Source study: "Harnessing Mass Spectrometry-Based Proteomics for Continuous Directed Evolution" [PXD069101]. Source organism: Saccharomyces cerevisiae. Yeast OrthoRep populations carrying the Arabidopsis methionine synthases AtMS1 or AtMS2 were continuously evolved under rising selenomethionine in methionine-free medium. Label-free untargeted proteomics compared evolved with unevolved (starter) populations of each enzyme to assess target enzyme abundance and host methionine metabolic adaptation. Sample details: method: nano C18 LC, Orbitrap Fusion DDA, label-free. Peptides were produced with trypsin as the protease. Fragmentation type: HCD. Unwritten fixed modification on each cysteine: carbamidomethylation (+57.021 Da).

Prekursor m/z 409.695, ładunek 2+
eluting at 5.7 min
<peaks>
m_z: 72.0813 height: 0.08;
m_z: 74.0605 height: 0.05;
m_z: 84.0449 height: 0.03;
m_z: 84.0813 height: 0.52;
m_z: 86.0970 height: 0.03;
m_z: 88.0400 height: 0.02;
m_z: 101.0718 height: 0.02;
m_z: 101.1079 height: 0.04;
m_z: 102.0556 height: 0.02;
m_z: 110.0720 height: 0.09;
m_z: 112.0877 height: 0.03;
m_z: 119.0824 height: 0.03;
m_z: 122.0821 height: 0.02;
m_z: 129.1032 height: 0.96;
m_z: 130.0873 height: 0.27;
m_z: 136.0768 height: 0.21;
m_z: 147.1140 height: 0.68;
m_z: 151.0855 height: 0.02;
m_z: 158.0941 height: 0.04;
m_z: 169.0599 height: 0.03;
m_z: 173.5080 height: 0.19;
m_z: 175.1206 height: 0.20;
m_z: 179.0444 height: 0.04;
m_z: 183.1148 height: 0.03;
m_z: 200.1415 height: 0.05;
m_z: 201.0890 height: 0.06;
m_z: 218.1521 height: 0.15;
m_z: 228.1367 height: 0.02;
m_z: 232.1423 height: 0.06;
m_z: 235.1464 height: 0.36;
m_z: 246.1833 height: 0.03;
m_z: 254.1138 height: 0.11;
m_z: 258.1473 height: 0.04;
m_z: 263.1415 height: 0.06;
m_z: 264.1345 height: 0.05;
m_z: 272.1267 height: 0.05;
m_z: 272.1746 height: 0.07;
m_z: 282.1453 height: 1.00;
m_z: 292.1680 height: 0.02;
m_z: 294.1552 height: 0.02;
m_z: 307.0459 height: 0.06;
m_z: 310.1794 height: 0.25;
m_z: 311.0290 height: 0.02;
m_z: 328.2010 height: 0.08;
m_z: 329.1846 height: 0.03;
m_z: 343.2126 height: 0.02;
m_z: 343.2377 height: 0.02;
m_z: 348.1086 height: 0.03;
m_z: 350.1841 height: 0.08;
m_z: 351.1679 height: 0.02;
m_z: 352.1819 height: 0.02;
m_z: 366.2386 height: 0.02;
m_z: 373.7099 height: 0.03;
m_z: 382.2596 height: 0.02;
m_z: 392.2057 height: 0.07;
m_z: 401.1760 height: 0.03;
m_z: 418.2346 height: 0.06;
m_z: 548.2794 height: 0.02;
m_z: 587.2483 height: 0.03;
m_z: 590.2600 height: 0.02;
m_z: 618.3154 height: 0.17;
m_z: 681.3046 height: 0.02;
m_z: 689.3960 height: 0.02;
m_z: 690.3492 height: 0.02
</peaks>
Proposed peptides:
1. RADEDGR | 75%
Measured neutral mass: 817.375 Da
Fragment ions:
* 175.12 = y1 +R
* 232.14 = y2 +G
* 587.25 = b5
* 158.09 = y1-NH3
* 401.18 = p-NH3 2+
* 84.04 = immonium E-H2O
* 88.04 = immonium D
* 102.06 = immonium E
* 112.09 = immonium R-NH3